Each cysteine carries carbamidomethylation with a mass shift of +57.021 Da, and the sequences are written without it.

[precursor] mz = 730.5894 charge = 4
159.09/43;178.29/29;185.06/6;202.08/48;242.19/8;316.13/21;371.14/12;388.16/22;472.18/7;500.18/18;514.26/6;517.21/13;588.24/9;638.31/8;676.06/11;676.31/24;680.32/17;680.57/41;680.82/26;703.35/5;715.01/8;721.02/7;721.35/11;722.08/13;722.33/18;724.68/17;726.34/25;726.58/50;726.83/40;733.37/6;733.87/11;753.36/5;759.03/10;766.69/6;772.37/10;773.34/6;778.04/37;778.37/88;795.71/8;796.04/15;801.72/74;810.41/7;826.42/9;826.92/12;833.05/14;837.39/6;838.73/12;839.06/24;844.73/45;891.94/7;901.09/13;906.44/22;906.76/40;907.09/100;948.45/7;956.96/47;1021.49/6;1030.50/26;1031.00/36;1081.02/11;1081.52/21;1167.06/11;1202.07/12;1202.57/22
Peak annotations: 514.26 (y4); 733.37 (y12^2); 826.42 (y14^2 +SV); 906.44 (y15^2 +C); 956.96 (y16^2 +T); 638.31 (y16^3); 1030.50 (y17^2 +F); 1081.02 (y18^2 +T); 721.02 (y18^3); 759.03 (y19^3 +N); 778.04 (y20^3 +G); 1202.07 (y21^2 +A); 801.72 (y21^3); 844.73 (y22^3 +E); 906.76 (y23^3 +W); 680.32 (y23^4); 202.08 (b2 +SN); 388.16 (b3 +W); 517.21 (b4 +E); 588.24 (b5 +A); 948.45 (y16-NH3^2); 1021.49 (y17-H2O^2); 185.06 (b2-NH3); 371.14 (b3-NH3); 500.18 (b4-NH3); 726.34 (p-NH3^4); 316.13 (internal-WE); 159.09 (Imm-W); 680.57 (y23^4 M+1); 680.82 (y23^4 M+2); 721.35 (y18^3 M+1); 726.58 (p-NH3^4 M+1); 726.83 (p-NH3^4 M+2); 778.37 (y20^3 M+1); 826.92 (y14^2 M+1); 907.09 (y23^3 M+1); 1031.00 (y17^2 M+1); 1081.52 (y18^2 M+1); 1202.57 (y21^2 M+1)
Call: SNWEAGNTFTCSVLHE(+14.02)GLHNHHTEK [0.70]; alternatively SNWEAGNTFTCSVLHEGLHNHHTE(+14.02)K [0.10]; alternatively none of these [0.20]
Localization is not certain.

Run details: Source organism: Escherichia coli. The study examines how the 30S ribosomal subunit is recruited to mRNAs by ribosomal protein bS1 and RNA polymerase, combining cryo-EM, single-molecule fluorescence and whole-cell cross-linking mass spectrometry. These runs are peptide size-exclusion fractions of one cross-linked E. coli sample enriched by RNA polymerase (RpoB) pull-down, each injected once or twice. Experimental condition: fraction: peptide SEC fraction 9. Digestion was done with trypsin. Fragmentation by HCD; spectra measured on Orbitrap Fusion Lumos.